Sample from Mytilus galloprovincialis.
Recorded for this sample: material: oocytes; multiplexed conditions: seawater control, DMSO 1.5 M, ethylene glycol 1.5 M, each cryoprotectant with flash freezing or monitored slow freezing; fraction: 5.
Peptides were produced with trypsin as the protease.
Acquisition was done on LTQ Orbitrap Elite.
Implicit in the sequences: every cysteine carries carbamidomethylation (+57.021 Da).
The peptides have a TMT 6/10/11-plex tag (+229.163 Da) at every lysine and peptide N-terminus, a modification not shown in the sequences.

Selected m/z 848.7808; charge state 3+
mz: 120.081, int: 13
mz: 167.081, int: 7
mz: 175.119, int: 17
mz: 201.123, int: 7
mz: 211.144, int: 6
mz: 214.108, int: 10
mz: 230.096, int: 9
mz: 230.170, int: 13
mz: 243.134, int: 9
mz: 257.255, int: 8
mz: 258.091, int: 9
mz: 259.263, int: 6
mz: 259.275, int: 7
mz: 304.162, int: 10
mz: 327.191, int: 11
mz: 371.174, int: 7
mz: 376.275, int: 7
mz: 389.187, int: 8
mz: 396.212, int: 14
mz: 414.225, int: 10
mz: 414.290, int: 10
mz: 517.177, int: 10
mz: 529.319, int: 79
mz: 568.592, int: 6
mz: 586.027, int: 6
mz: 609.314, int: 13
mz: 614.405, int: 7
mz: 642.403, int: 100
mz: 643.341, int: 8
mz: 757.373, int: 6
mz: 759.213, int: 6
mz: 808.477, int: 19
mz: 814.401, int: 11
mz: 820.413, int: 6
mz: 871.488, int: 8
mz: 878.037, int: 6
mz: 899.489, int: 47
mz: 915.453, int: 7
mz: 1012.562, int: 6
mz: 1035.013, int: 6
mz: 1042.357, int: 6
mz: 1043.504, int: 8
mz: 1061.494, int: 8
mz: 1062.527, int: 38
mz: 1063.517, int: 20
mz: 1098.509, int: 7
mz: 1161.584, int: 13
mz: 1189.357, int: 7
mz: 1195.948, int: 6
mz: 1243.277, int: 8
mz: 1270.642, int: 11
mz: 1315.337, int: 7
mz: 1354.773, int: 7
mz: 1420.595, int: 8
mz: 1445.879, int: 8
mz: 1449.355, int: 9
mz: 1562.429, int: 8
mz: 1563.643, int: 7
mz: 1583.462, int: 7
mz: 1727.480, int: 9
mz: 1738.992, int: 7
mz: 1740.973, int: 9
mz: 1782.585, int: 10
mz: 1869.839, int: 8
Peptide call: LADLPCLEELVFTGNPLEER
Confidence in the match: near certain, 99%
Not ruled out: none in contention
Elemental formula: C110[13C]4H183N26[15N]O36S; Theoretical neutral mass: 2543.3144 Da; Error: +2.4 ppm; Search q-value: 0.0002; Source protein: Dynein axonemal light chain 1 (MGAL_10B006083, A0A8B6GI86); Neutral mass: 2543.321 Da; Stretches of unproven order: L1-A2, P5-C6, P16-E18
Identified fragments: 120.081 [F immonium], 175.119 [y1], 211.144 [internal-LP], 230.096 [internal-PC-28], 230.170 [cleaved tag], 243.134 [internal-LE], 258.091 [internal-PC], 304.162 [y2], 371.174 [internal-LPC], 414.290 [b2], 529.319 [b3], 614.405 [a4], 642.403 [b4], 643.341 [y5], 757.373 [y6], 814.401 [y7], 871.488 [a6], 899.489 [b6], 915.453 [y8], 1012.562 [b7], 1062.527 [y9], 1161.584 [y10], 1270.642 [b9]